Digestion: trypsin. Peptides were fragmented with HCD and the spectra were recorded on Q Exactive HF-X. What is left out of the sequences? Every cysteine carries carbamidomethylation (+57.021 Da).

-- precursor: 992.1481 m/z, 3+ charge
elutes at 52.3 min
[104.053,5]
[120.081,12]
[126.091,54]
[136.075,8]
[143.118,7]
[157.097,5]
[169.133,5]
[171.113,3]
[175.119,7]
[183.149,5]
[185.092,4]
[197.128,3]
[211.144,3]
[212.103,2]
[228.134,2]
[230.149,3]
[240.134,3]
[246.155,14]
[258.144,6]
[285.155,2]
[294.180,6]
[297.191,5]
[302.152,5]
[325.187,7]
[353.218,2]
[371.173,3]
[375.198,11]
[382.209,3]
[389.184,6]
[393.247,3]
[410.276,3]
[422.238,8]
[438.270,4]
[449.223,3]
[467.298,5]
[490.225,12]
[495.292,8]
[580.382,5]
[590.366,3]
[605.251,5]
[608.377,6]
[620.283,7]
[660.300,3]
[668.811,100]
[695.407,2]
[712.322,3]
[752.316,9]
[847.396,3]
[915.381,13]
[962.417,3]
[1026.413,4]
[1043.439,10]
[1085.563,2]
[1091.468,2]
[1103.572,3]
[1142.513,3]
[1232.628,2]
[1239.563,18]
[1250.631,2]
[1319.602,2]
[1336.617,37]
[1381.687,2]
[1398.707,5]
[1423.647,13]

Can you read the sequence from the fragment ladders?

Precursor m/z = 992.1481, charge = 3+, neutral mass = 2973.422 Da.

y series, read from the C-terminus, starting from water plus a proton (19.018):
y1 175.119: +156.101 = R
y2 246.155: +71.036 = A
y3 375.198: +129.043 = E
y4 490.225: +115.027 = D
y5 605.251: +115.026 = D
y6 752.316: +147.065 = F
y7 915.381: +163.065 = Y
y8 1043.439: +128.058 = Q
y9 1142.513: +99.074 = V
y10 1239.563: +97.050 = P
y11 1336.617: +97.054 = P
y12 1423.647: +87.030 = S
Taking the last y ion from MH+ leaves 1550.78 = a gap (residues unknown)

The b ions, taken from the N-terminus, build up from a proton (1.007):
b2 171.113: +170.106 = a gap that may be A + V, or G + L/I (this step gives no order)
b3 228.134: +57.021 = G
b4 285.155: +57.021 = G
b5 382.209: +97.054 = P
b6 495.292: +113.083 = L/I
b7 608.377: +113.085 = L/I
b8 695.407: +87.030 = S
b(n) 1103.572: +408.165 = a gap (residues unknown)
b(n) 1250.631: +147.059 = F
b(n) 1381.687: +131.056 = M

Given the precursor mass, the b ion at 1381.687 and the y ion at 1423.647 break bonds that are 170.10 apart: a gap that may be A + V, or G + L/I (this step gives no order)

Together the steps give <170.106>GGPLLS<408.165>FM<170.10>SPPVQYFDDEAR, with each open stretch written as its mass. I and L are not distinguished.

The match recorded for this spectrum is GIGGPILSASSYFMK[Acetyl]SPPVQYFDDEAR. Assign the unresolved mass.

GI weighs 170.106, for the gap of 170.106.
ASSY weighs 408.164, for the gap of 408.165.
K[Acetyl] weighs 170.106, for the gap of 170.10.
The peptide's calculated mass is 2973.422 Da.

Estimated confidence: confident, 99%
Marked peaks:
- 175.119: y1
- 246.155: y2
- 375.198: y3
- 490.225: y4
- 605.251: y5
- 752.316: y6
- 915.381: y7
- 1043.439: y8
- 1142.513: y9
- 1239.563: y10
- 620.283: y10++
- 1336.617: y11
- 668.811: y11++
- 1423.647: y12
- 712.322: y12++
- 171.113: b2
- 228.134: b3
- 285.155: b4
- 382.209: b5
- 495.292: b6
- 608.377: b7
- 695.407: b8
- 1103.572: b12
- 1250.631: b13
- 1381.687: b14
- 1026.413: y8-NH3
- 660.300: y11-NH3++
- 590.366: b7-H2O
- 1085.563: b12-H2O
- 1232.628: b13-H2O
- 143.118: a2
- 467.298: a6
- 580.382: a7
- 157.097: internal SP-CO
- 169.133: internal PV-CO
- 183.149: internal PI-CO
- 185.092: internal SP
- 197.128: internal PV
- 211.144: internal PI
- 212.103: internal GGP
- 230.149: internal K[Acetyl]S-CO
- 240.134: internal K[Acetyl]S-H2O
- 258.144: internal K[Acetyl]S
- 294.180: internal PPV
- 302.152: internal MK[Acetyl]
- 325.187: internal PVQ
- 371.173: internal MK[Acetyl]S-H2O
- 389.184: internal MK[Acetyl]S
- 422.238: internal PPVQ
- 449.223: internal FMK[Acetyl]
- 104.053: immonium M
- 120.081: immonium F
- 126.091: immonium K(ac)-NH3
- 136.075: immonium Y